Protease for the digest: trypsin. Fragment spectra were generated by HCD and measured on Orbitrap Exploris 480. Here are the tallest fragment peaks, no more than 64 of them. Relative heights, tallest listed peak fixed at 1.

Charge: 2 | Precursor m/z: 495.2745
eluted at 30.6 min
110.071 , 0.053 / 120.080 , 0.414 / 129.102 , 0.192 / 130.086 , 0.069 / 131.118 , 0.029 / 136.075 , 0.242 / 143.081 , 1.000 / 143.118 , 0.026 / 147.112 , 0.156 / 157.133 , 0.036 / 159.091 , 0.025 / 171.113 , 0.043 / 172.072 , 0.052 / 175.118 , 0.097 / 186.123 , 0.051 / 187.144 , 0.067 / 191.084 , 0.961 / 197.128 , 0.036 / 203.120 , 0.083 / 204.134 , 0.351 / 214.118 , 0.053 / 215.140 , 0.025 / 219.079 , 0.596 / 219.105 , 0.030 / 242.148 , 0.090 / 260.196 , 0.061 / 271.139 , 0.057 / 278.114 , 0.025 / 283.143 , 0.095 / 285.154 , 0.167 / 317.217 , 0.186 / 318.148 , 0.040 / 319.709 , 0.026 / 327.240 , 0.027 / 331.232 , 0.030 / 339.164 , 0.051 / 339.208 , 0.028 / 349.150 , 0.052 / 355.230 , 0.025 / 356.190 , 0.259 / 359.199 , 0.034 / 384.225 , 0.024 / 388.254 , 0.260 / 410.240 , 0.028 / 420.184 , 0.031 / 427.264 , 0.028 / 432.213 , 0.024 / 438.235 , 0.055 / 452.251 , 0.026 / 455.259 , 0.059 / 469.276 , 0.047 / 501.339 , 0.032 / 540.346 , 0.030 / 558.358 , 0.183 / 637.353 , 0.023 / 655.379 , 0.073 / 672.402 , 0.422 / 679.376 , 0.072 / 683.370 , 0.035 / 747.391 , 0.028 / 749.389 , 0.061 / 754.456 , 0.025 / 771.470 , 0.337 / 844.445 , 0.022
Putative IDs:
1. SMVNGIAIGK, secure
Modifications: none
Chemical formula: C42H76N12O13S
Calculated monoisotopic mass: 988.5376 Da
Bond coverage: 8 of 9
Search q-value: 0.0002
Identified fragments: y1-H2O = 129.102 | y1-NH3 = 130.086 | int(GI-CO) = 143.118 | y1 = 147.112 | int(GI) = 171.113 | int(NG) = 172.072 | y2-H2O = 186.123 | a2 = 191.084 | y2 = 204.134 | int(VN) = 214.118 | b2 = 219.079 | int(GIA) = 242.148 | int(VNG) = 271.139 | int(NGI) = 285.154 | y3 = 317.217 | b3 = 318.148 | int(GIAI) = 355.230 | int(NGIA) = 356.190 | int(VNGI) = 384.225 | y4 = 388.254 | y5 = 501.339 | y6 = 558.358 | y7-NH3 = 655.379 | y7 = 672.402 | y8 = 771.470